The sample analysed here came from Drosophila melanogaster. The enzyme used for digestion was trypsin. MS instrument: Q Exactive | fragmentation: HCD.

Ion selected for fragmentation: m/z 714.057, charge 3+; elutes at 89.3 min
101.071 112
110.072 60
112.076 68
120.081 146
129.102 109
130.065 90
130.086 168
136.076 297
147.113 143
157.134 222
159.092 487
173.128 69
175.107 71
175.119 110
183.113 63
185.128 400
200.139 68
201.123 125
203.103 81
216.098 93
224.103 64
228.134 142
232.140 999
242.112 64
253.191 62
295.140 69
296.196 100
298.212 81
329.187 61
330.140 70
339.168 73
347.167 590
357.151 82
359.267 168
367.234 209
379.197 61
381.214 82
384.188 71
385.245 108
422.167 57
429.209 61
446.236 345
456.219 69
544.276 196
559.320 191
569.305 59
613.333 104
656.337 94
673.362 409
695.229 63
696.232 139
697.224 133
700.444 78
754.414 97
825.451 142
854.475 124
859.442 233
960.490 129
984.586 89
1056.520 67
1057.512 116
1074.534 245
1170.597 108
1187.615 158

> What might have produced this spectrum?
LALSLGGNQVLNTWNLVN[Deamidated]GR (confidence 0.99)

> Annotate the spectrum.
101.071 -> Imm-Q, 157.134 -> a_2, 159.092 -> Imm-W, 173.128 -> internal LS-28, 175.119 -> y_1, 183.113 -> internal LS-18, 185.128 -> b_2, 200.139 -> internal QV-28, 201.123 -> internal LS, 216.098 -> internal NT, 228.134 -> internal QV, 232.140 -> y_2, 298.212 -> b_3, 330.140 -> y_3-17, 347.167 -> y_3, 357.151 -> internal GGNQ, 367.234 -> b_4-18, 385.245 -> b_4, 429.209 -> y_4-17, 446.236 -> y_4, 559.320 -> y_5, 656.337 -> y_6-17, 673.362 -> y_6, 854.475 -> b_9, 859.442 -> y_7, 960.490 -> y_8, 1056.520 -> y_9-18, 1057.512 -> y_9-17, 1074.534 -> y_9, 1170.597 -> y_10-17, 1187.615 -> y_10

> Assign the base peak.
The identity of the m/z 232.140 peak is y_2: the last 2 residues (GR), charge 1+.

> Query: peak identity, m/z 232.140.
m/z 232.140 represents y_2, namely the last 2 residues (GR), charge 1+.